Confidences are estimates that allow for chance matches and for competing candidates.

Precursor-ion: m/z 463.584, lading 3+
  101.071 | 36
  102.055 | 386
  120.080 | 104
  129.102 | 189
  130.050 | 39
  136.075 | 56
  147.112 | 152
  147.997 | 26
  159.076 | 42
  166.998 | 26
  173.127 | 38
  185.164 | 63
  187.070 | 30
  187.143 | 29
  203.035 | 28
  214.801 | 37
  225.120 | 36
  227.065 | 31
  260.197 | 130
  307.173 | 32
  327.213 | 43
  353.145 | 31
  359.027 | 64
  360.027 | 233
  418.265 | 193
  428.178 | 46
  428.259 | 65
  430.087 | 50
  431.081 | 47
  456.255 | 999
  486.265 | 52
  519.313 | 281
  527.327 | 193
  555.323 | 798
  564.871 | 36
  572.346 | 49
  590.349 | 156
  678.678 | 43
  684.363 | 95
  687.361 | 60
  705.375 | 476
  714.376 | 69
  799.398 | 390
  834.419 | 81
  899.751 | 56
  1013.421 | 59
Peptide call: [Carbamidomethyl]-RLEVEDATGTLK
Probability correct: 0.70
Other possibilities: n/a
Annotation: 147.112 y1, 260.197 y2, 418.265 y4, 519.313 y5, 590.349 y6, 705.375 y7, 834.419 y8, 327.213 b2, 456.255 b3, 555.323 b4, 684.363 b5, 799.398 b6, 129.102 y1-H2O, 687.361 y7-H2O, 428.259 a3, 527.327 a4, 159.076 int. TG, 187.070 int. DA, 102.055 immonium E

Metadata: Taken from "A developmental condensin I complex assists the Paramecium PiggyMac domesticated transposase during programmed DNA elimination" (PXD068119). The specimen is from Paramecium tetraurelia. Proteolysis: trypsin. Source instrument: timsTOF Pro 2.